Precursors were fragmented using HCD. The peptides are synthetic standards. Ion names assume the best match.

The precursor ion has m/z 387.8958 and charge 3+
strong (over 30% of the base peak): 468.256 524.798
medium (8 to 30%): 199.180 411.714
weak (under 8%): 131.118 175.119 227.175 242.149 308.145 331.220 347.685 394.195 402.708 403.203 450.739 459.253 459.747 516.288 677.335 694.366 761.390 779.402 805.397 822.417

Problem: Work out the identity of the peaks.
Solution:
| m/z | ion |
|---|---|
| 175.12 | y1 |
| 331.22 | y2 |
| 694.37 | y5 |
| 347.69 | y5++ |
| 822.42 | y6 |
| 411.71 | y6++ |
| 468.26 | y7++ |
| 524.80 | y8++ |
| 227.18 | b2 |
| 677.34 | y5-NH3 |
| 805.40 | y6-NH3 |
| 402.71 | y6-H2O++ |
| 403.20 | y6-NH3++ |
| 459.25 | y7-H2O++ |
| 459.75 | y7-NH3++ |
| 516.29 | y8-NH3++ |
| 199.18 | a2 |
| 242.15 | int(LQ) |

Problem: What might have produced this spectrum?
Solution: LLLQSFERR 0.99

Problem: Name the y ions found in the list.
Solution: y1, y2, y5, y6, y7 and y8.

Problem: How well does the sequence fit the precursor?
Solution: m/z (calc) = 387.8961; error = -0.9 ppm.

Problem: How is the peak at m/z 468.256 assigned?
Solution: Assignment for m/z 468.256: y7++, i.e. the last 7 residues (LQSFERR), charge 2+.